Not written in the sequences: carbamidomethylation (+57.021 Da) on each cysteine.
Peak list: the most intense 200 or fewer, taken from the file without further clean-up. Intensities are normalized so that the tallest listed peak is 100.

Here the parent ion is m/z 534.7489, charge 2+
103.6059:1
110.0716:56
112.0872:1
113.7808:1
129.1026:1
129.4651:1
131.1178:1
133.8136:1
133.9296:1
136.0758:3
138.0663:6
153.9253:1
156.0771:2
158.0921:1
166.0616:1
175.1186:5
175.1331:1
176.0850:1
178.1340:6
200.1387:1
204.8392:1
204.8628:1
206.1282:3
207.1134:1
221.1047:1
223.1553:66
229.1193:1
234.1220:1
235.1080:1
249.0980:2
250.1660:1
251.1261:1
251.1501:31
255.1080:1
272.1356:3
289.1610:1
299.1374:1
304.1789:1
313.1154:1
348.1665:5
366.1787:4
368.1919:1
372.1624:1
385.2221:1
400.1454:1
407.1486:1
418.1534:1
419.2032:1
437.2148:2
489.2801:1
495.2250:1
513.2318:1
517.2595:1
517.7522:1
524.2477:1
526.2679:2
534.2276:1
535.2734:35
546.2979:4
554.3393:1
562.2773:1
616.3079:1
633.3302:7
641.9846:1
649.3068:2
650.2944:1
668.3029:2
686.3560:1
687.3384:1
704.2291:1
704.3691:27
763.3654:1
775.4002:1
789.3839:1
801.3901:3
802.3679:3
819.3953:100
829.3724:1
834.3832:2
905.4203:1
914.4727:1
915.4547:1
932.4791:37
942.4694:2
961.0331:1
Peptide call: YANASGCVAR (prob. 55%); alternatively another sequence or form (prob. 45%)
Neutral mass: 1067.483 Da
Marked peaks: 112.0872 [Imm-R-NH3], 136.0758 [Imm-Y], 158.0921 [y1-NH3], 175.1186 [y1], 207.1134 [a2], 235.1080 [b2], 562.2773 [y5], 649.3068 [y6], 834.3832 [y8], 905.4203 [y9]

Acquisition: Protein digestion was performed with trypsin. Peptides were fragmented with HCD.